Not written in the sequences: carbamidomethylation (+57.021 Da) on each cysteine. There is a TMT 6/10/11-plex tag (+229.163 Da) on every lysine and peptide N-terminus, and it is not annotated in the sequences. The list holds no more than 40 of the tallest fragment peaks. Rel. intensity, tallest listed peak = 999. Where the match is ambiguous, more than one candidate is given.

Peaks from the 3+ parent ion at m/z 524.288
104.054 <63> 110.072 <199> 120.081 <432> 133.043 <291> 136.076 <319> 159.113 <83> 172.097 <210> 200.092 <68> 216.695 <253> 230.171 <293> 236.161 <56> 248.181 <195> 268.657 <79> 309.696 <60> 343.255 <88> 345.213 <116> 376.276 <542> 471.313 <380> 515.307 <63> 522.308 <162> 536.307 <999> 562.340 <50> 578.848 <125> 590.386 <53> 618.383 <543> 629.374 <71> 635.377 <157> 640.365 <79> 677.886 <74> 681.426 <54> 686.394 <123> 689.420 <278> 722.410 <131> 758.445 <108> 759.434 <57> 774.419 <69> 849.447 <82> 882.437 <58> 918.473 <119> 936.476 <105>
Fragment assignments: y1 at 376.276 | y2 at 536.307 | y2^2 at 268.657 | y3 at 635.377 | y4 at 722.410 | y5 at 882.437 | b1 at 343.255 | b2 at 471.313 | b3 at 618.383 | b4 at 689.420 | b5 at 849.447 | b6 at 936.476 | b6-H2O at 918.473 | a3 at 590.386 | imm F at 120.081 | imm C(cam) at 133.043 | tag ion at 230.171
Leading candidate: IQFACSVCK
Confidence in the match: 0.99
PTMs: only the fixed ones
Formula: C63[13C]8H117N15[15N]2O18S2
Calculated mass: 1569.8413 Da
Backbone bonds with an ion: 8 of 8
Stretches of unproven order: none

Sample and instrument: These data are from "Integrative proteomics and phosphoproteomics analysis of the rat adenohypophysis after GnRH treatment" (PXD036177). The sample was sourced from Rattus norvegicus. Sample details: material: adenohypophysis; multiplexed conditions: negative control and GnRH (gonadorelin) treated. The proteins underwent trypsin digestion. Fragment spectra were generated by HCD and measured on Q Exactive HF.